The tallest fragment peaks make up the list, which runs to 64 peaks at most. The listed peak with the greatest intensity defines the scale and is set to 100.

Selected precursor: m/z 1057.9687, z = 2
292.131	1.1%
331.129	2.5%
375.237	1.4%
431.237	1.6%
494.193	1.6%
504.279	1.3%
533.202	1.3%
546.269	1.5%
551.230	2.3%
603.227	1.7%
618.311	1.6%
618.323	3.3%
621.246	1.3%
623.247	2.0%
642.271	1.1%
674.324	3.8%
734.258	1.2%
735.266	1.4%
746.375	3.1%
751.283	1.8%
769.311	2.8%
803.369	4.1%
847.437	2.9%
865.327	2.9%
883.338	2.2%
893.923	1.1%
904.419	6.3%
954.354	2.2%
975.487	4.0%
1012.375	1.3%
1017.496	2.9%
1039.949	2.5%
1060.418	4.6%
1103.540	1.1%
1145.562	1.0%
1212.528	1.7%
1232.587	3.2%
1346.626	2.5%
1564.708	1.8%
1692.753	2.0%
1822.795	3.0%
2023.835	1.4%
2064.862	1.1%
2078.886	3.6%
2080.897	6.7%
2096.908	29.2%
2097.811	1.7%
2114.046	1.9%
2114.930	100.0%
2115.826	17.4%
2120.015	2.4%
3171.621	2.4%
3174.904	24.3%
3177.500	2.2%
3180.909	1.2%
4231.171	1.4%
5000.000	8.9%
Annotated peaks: 431.24: y3, 546.27: y4, 674.32: y5, 803.37: y6, 904.42: y7, 1017.50: y8, 1145.56: y9, 1232.59: y10, 1346.63: y11, 1564.71: y13, 1692.75: y14, 292.13: b2, 551.23: b4, 769.31: b6, 883.34: b7, 751.28: b6-H2O, 865.33: b7-H2O, 2114.93: prec
Assignment: QYMQAM[Oxidation]NSQLTEQDQQR (very likely)
PTMs: oxidation on M6
Formula: C84H135N27O33S2
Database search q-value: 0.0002
Precursor neutral mass: 2113.923 Da

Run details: The sample originates from Adineta vaga. Recorded for this sample: material: whole animal soluble protein extract. Peptides were produced with trypsin as the protease. These spectra were measured on timsTOF Pro.